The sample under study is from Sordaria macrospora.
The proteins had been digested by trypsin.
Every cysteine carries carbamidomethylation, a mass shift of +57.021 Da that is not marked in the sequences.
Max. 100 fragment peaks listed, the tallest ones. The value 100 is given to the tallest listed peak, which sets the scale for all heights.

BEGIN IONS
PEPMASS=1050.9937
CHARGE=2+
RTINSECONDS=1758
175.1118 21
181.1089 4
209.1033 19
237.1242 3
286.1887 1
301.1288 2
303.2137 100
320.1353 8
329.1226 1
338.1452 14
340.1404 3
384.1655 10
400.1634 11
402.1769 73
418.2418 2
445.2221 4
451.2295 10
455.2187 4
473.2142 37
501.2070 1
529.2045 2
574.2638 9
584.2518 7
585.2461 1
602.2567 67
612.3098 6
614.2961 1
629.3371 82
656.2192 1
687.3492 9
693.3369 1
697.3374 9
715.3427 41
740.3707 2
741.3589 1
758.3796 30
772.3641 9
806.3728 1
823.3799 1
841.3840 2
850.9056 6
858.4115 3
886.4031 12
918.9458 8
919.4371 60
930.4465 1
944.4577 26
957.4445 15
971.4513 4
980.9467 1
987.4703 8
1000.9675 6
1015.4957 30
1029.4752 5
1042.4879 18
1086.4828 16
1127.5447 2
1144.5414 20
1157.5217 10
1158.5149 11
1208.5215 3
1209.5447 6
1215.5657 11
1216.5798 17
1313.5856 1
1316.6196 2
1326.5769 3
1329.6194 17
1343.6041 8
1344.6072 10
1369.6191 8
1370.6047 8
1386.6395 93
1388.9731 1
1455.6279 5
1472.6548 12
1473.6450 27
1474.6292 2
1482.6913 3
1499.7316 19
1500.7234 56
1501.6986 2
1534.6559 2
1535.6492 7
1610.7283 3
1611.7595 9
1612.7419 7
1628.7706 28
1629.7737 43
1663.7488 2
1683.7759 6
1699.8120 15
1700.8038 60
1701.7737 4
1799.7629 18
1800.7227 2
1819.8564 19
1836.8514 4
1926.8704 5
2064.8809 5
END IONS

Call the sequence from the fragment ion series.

In neutral form, the 2+ precursor at m/z 1050.9937 has a mass of 2099.973 Da.

y series read C-terminus first; origin at water plus a proton (19.018):
y2 303.2137: +284.1959 = a gap that fits K + R (order open)
y3 418.2418: +115.0281 = D
y5 629.3371: +211.0953 = a gap that fits N + P (order open)
y6 758.3796: +129.0425 = E
y7 944.4577: +186.0781 = W
y8 1015.4957: +71.0380 = A
y9 1144.5414: +129.0457 = E
y10 1215.5657: +71.0243 = A
y11 1329.6194: +114.0537 = N
y12 1386.6395: +57.0201 = G
y13 1499.7316: +113.0921 = L/I
y14 1628.7706: +129.0390 = E
y15 1699.8120: +71.0414 = A
y16 1836.8514: +137.0394 = H
How far from the last y ion to MH+? 264.13 = a gap that fits T + Y (order open)

b ions, from the N-terminus, starting at a proton (1.007):
b? 402.1769: +401.1696 = an unassigned stretch
b? 473.2142: +71.0373 = A
b? 602.2567: +129.0425 = E
b? 715.3427: +113.0860 = L/I
b? 772.3641: +57.0214 = G
b? 886.4031: +114.0390 = N
b? 957.4445: +71.0414 = A
b? 1086.4828: +129.0383 = E
b? 1157.5217: +71.0389 = A
b? 1343.6041: +186.0824 = W
b? 1472.6548: +129.0507 = E
b? 1926.8704: +454.2156 = an unassigned stretch
Gap from the last b ion to MH+ - H2O: 156.10 = R

Given the precursor mass, the b ion at 1926.8704 and the y ion at 303.2137 break bonds that are 128.10 apart: K

Reading, N- to C-terminus: [264.13 Da]HAELGNAEAWE[211.0953 Da]DKR (unresolved stretches are given as masses). Read L as L or I.

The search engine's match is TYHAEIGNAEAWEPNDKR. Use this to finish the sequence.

TY weighs 264.111, for the gap of 264.13.
PN weighs 211.096, for the gap of 211.0953.
Whole peptide: calculated 2099.966 Da, measured 2099.973.

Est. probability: 99%
Peak annotations:
181.1089	internal HA-28
209.1033	internal HA
237.1242	a2
286.1887	y2-17
301.1288	internal YH
303.2137	y2
320.1353	internal HAE-18
338.1452	internal HAE
384.1655	b3-18
402.1769	b3
418.2418	y3
445.2221	a4
451.2295	internal HAEI
473.2142	b4
501.2070	internal YHAE
574.2638	a5
584.2518	b5-18
602.2567	b5
612.3098	y5-17
629.3371	y5
687.3492	a6
697.3374	b6-18
715.3427	b6
740.3707	y6-18
741.3589	y6-17
758.3796	y6
772.3641	b7
806.3728	y14-17^2
858.4115	a8
886.4031	b8
918.9458	y16^2
944.4577	y7
957.4445	b9
1015.4957	y8
1042.4879	parent-17^2
1086.4828	b10
1144.5414	y9
1157.5217	b11
1158.5149	b11 M+1
1215.5657	y10
1326.5769	b12-17
1329.6194	y11
1343.6041	b12
1344.6072	b12 M+1
1369.6191	y12-17
1386.6395	y12
1455.6279	b13-17
1472.6548	b13
1482.6913	y13-17
1499.7316	y13
1628.7706	y14
1629.7737	y14 M+1
1699.8120	y15
1819.8564	y16-17
1836.8514	y16
1926.8704	b17